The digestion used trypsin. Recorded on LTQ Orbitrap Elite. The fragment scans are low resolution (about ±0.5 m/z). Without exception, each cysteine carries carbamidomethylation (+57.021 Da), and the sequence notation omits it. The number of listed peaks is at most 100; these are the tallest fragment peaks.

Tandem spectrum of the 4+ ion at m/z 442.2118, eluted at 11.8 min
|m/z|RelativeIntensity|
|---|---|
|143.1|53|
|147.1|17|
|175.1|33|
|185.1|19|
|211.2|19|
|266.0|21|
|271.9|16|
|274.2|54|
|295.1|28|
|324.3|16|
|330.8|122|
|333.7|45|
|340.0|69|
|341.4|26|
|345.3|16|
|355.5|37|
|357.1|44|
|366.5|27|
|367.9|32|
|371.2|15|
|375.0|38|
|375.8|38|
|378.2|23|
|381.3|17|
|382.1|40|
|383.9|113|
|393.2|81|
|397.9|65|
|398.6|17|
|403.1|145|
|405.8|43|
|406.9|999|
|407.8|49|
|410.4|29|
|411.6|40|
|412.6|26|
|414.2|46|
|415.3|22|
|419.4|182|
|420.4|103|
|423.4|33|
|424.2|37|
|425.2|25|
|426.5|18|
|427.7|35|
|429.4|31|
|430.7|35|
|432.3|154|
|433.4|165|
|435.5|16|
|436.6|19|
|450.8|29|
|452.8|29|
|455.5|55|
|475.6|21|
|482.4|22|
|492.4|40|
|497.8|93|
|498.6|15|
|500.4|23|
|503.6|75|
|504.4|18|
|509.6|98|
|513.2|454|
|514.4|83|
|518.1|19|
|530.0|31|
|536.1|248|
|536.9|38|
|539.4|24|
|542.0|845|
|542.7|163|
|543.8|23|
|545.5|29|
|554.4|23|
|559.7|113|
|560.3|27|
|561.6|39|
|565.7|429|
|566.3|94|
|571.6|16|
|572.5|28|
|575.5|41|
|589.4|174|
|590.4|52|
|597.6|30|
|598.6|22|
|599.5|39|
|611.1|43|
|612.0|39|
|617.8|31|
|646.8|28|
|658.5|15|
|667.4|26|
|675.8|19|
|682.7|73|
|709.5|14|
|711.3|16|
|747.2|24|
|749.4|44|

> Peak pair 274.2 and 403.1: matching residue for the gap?
The two peaks differ by 128.9; this matches glutamate (E), residue mass 129.0.

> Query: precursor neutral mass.
Computed: 1764.818 Da. Method: (m/z − 1.00728) × 4.

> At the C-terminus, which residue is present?
Arginine, symbol R.

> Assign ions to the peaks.
143.1 -> b(2), 175.1 -> y(1), 274.2 -> y(2), 393.2 -> b(8)-H2O^2 or b(11)^3, 403.1 -> y(3), 509.6 -> b(10)^2, 542.0 -> y(14)^3 or y(9)-H2O^2, 565.7 -> y(15)^3, 589.4 -> y(5) or b(11)^2, 749.4 -> y(6)

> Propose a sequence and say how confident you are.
{"AADSAHLHTLCGEEVR": 0.99}

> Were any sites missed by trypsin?
No.

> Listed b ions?
b2 and b10.

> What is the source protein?
Uncharacterized protein (Tb04.2L9.800, Q581S8), residues 768 to 783.